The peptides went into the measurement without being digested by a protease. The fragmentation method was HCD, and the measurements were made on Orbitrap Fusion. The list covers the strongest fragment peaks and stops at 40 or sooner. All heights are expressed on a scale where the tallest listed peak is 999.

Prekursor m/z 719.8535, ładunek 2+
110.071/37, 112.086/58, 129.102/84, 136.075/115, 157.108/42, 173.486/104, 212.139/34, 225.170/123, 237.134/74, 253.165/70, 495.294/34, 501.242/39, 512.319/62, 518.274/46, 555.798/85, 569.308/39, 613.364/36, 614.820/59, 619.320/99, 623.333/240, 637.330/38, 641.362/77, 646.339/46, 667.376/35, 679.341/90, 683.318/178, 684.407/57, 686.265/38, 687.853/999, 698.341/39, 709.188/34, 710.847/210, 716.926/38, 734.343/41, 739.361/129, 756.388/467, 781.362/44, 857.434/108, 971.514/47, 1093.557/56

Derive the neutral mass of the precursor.
Taking the proton mass 1.00728 off the m/z and then multiplying by 2 gives 1437.692 Da.

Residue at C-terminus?
Methionine [M].

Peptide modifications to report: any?
Yes, the peptide has oxidation on M11.

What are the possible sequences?
RLLEEDTPRYM[Oxidation]
Est. probability: 99%

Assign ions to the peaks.
687.85 parent-CH4SO²⁺
756.39 b6
710.85 parent-H2O²⁺
683.32 y5
739.36 b6-NH3
136.08 imm. Y
857.43 b7
619.32 y5-CH4SO
555.80 b9²⁺
641.36 b5
253.17 b2-NH3
512.32 b4
112.09 imm. R-NH3
1093.56 b9-NH3
518.27 y4-CH4SO
734.34 y6-CH4SO
637.33 b10²⁺
613.36 a5
495.29 b4-NH3